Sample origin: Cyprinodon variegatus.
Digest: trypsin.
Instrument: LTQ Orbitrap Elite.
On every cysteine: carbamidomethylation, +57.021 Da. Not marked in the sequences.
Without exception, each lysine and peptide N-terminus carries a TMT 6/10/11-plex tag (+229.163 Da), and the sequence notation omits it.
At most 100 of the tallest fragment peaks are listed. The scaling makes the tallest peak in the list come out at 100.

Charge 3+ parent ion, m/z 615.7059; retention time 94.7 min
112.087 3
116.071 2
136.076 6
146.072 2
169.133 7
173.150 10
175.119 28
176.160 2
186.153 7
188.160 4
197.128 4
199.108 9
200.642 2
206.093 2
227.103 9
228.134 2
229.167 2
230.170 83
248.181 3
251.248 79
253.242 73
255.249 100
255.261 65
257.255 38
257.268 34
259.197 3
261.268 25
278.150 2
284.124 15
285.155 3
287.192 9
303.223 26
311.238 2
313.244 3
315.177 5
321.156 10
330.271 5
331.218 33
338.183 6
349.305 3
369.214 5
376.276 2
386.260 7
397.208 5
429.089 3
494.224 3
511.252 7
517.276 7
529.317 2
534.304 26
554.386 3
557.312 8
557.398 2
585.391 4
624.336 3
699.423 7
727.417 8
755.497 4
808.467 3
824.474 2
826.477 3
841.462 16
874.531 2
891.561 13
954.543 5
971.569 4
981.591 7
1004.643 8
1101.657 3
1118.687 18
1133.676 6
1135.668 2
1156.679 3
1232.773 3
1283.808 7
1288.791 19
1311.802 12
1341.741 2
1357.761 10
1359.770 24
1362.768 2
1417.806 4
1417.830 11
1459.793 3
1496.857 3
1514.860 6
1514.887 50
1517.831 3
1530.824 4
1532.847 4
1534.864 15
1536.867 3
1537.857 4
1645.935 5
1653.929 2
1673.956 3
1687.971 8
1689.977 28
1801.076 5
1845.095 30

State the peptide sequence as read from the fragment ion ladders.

Precursor: m/z 615.7059; charge: 3+; neutral mass: 1844.096 Da.

y ladder, read from the C-terminal end, beginning with water plus a proton (19.018):
y1 175.119: +156.101 = R
y2 338.183: +163.064 = Y
y4 534.304: +196.121 = a gap that may be P + V (this step gives no order)
y5 891.561: +357.257 = K(+229.16)
y6 1004.643: +113.082 = L/I
y7 1118.687: +114.044 = N
y9 1288.791: +170.104 = a gap that may be A + V, or G + L/I (this step gives no order)
y10 1417.830: +129.039 = E
y11 1514.887: +97.057 = P
The last y ion falls 330.22 short of MH+, which corresponds to T with the terminal +229.16

b ions in order from the N-terminus, measured from a proton (1.007):
b1 331.218: +330.211 = T with the terminal +229.16
b3 557.312: +226.094 = a gap that may be E + P (this step gives no order)
b5 727.417: +170.105 = a gap that may be A + V, or G + L/I (this step gives no order)
b6 841.462: +114.045 = N
b7 954.543: +113.081 = L/I
b8 1311.802: +357.259 = K(+229.16)

Combined: TPE(170.105 Da)NLK(196.121 Da)YR. These steps give only the mass of each gap. Leu and Ile weigh the same, so both are written L.

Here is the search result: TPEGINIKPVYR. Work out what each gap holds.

170.105 = GI (calculated 170.106)
196.121 = PV (calculated 196.121)
Whole peptide: calculated 1844.093 Da, measured 1844.096.

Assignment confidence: 0.99
Fragment ions: 230.170 [tag ion]; 1514.887 [y11]; 331.218 [b1]; 1845.095 [prec]; 175.119 [y1]; 534.304 [y4]; 303.223 [a1]; 1288.791 [y9]; 1118.687 [y7]; 841.462 [b6]; 284.124 [internal-PEG]; 891.561 [y5]; 1311.802 [b8]; 1417.830 [y10]; 321.156 [y2-NH3]; 1004.643 [y6]; 557.312 [b3]; 727.417 [b5]; 699.423 [a5]; 1283.808 [a8]; 517.276 [y4-NH3]; 511.252 [internal-PEGIN]; 136.076 [imm Y]; 338.183 [y2]; 397.208 [internal-PEGI]; 954.543 [b7]; 585.391 [internal-NIK]; 624.336 [internal-PEGINI]; 285.155 [internal-GIN]; 112.087 [imm R-NH3]; 1101.657 [y7-NH3]; 554.386 [internal-KPV]; 874.531 [y5-NH3]; 529.317 [a3]